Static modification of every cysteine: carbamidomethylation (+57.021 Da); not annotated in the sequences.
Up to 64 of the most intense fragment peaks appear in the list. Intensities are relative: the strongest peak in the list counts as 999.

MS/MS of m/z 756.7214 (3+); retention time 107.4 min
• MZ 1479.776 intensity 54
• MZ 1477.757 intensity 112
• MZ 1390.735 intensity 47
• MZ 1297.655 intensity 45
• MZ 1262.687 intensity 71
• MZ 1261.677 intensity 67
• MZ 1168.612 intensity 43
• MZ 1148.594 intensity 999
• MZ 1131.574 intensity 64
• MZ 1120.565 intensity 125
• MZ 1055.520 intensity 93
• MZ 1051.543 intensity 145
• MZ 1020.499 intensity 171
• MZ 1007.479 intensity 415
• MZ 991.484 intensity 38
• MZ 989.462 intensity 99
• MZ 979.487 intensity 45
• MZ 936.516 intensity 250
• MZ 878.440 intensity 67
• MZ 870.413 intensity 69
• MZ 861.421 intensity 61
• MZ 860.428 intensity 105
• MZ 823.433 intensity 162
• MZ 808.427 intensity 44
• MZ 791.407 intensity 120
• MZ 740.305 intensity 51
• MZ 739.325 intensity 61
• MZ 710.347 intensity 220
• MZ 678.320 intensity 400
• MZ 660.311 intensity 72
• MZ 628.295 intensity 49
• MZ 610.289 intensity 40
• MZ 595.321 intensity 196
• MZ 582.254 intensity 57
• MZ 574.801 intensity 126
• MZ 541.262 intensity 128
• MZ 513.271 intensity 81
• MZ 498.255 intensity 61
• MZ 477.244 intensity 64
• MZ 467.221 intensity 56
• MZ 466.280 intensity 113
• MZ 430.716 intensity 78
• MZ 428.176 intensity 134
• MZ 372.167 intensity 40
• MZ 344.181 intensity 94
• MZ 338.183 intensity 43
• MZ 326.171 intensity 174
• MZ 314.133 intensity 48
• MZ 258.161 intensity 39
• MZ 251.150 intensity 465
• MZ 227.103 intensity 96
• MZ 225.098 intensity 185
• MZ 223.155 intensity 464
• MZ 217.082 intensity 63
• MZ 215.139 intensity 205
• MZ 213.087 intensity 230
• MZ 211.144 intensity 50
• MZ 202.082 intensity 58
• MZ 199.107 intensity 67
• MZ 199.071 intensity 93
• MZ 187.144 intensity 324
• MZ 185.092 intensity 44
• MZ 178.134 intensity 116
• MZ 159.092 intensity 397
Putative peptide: HLPESNISEIPDLIDEYRK
Confidence in the match: very strong, 99%
Other candidates: nothing close
Chemical formula: C100H158N26O34; Theoretical neutral mass: 2267.1434 Da; Matched intensity: 73%; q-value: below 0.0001; Residues whose order the peaks leave open: H1-L2, P3-E4, S5-N6, Y17-K19
Peak labels: 185.092 -> int PD-CO, 199.071 -> int ES-H2O, 199.107 -> int PE-CO, 202.082 -> int SN, 211.144 -> int LP, 213.087 -> int PD, 217.082 -> int ES, 223.155 -> a2+, 227.103 -> int PE, 251.150 -> b2+, 314.133 -> int PES, 326.171 -> int IPD, 428.176 -> int PESN, 430.716 -> b8-H2O++, 466.280 -> y3+, 477.244 -> b4+, 541.262 -> int PESNI, 574.801 -> y9++, 595.321 -> y4+, 628.295 -> int PESNIS, 660.311 -> b6-H2O+, 678.320 -> b6+, 710.347 -> y5+, 791.407 -> b7+, 823.433 -> y6+, 860.428 -> b8-H2O+, 861.421 -> b8-NH3+, 878.440 -> b8+, 936.516 -> y7+, 979.487 -> a9+, 989.462 -> b9-H2O+, 1007.479 -> b9+, 1051.543 -> y8+, 1120.565 -> b10+, 1131.574 -> y9-NH3+, 1148.594 -> y9+, 1261.677 -> y10+, 1262.687 -> y10+ M+1, 1390.735 -> y11+, 1477.757 -> y12+

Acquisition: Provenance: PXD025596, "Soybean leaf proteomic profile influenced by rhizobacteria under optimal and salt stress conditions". The material is from Glycine max. Experimental condition: material: leaf; setting: growth chamber, vermiculite; time: 28 days after planting. Enzymatic digestion was performed using trypsin. These spectra were measured on Q Exactive HF.